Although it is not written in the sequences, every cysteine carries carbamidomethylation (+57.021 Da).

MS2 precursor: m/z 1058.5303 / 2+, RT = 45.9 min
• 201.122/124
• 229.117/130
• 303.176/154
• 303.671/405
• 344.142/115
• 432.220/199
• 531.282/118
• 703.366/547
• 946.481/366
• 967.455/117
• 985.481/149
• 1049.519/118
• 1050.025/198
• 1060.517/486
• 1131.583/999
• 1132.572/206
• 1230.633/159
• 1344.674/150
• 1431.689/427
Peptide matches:
1. EVLDDLSNVANGSVATVEQR	probable, 90%
Modified residues: none
Precursor mass error: +0.8 ppm
Matched intensity: 88%
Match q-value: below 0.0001
Observed mass: 2115.046 Da
Peak annotations:
• 201.122/124 "a2"
• 229.117/130 "b2"
• 303.176/154 "y2"
• 303.671/405 "?"
• 344.142/115 "internal LDD"
• 432.220/199 "y3"
• 531.282/118 "y4"
• 703.366/547 "y6"
• 946.481/366 "y9"
• 967.455/117 "b9-H2O"
• 985.481/149 "b9"
• 1049.519/118 "precursor-H2O^2"
• 1050.025/198 "precursor-NH3^2"
• 1060.517/486 "y10"
• 1131.583/999 "y11"
• 1132.572/206 "?"
• 1230.633/159 "y12"
• 1344.674/150 "y13"
• 1431.689/427 "y14"

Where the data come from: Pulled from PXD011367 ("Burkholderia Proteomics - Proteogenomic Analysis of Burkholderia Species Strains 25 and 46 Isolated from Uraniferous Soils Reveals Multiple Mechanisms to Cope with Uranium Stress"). The biological source of the sample is Burkholderia sp. H5.7(2011). Recorded for this sample: strain: SRS-46; genome: SAMN08567954; material: cells; treatment: untreated (no uranium); dose: 0 µM uranium; time: 1 day; medium: 4 M medium with 0.04% yeast extract. The protein sample was treated with trypsin for digestion. Analysis was carried out on Q Exactive.